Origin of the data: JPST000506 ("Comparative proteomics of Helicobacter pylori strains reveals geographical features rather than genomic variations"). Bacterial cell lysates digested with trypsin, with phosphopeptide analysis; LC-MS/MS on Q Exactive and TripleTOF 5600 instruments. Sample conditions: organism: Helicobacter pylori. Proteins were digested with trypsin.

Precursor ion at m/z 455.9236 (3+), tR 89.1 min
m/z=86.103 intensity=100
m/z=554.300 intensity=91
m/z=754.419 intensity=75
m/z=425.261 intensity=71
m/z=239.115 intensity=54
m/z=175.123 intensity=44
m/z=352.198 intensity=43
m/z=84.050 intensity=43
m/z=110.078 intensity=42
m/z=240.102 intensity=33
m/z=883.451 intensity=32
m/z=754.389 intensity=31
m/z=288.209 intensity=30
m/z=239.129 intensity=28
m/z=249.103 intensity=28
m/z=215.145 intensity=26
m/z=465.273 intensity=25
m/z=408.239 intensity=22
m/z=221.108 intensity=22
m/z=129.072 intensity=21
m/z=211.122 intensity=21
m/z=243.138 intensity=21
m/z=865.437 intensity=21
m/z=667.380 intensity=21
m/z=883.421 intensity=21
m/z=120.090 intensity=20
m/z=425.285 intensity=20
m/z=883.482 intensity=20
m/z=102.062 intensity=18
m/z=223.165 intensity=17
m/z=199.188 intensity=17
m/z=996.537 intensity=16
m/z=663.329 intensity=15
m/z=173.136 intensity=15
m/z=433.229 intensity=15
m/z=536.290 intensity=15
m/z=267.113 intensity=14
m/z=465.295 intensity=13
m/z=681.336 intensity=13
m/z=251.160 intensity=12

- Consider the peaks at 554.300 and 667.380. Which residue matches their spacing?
  The residue mass of leucine or isoleucine (L/I) is 113.084, which matches the gap of 113.080.

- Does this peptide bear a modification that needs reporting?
  None to report.

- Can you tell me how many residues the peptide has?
  The peptide is 11 residues long.

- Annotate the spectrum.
  554.300  y4
754.419  y6
425.261  y3
239.115  b2-H2O
175.123  y1
352.198  b3-H2O
240.102  b2-NH3
883.451  y7
288.209  y2
465.273  b4-H2O
408.239  y3-NH3
865.437  y7-H2O
667.380  y5
996.537  y8
433.229  y7-H2O 2+
536.290  y4-H2O
681.336  b6-H2O

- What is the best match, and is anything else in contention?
  QQILESLEHLR, near certain

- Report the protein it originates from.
  Fumarate hydratase class II (fumC, O25883, Helicobacter pylori), residues 212 to 222.

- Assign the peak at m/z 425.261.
  The signal at m/z 425.261 corresponds to y3, namely the last 3 residues (HLR), charge 1+.

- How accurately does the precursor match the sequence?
  Calculated m/z 455.9210 implies an error of +5.7 ppm.